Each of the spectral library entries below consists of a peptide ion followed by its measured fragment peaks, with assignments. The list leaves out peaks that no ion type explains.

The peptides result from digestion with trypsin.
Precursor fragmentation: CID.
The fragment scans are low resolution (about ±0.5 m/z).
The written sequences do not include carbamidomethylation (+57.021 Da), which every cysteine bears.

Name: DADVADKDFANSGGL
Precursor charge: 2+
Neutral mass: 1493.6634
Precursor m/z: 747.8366
  302.24 75 [b3]
  333.24 239 [y4]
  429.22 134 [y5-H2O]
  447.31 228 [y5]
  448.21 69 [y5 isotope]
  472.35 126 [b5]
  501.28 50 [y6-NH3]
  518.28 378 [y6]
  519.30 105 [y6 isotope]
  654.92 422 [y13++]
  665.39 100 [y7]
  682.37 306 [b14++]
  739.05 999 [p-H2O++]
  780.39 53 [y8]
  977.38 440 [b9]
  978.40 221 [b9 isotope]
  1023.57 44 [y10]
  1048.55 626 [b10]
  1049.53 221 [b10 isotope]
  1162.52 430 [b11]
  1163.56 233 [b11 isotope]
  1249.65 193 [b12]
  1250.62 77 [b12 isotope]
$$$$
Assignment confidence: secure, 99%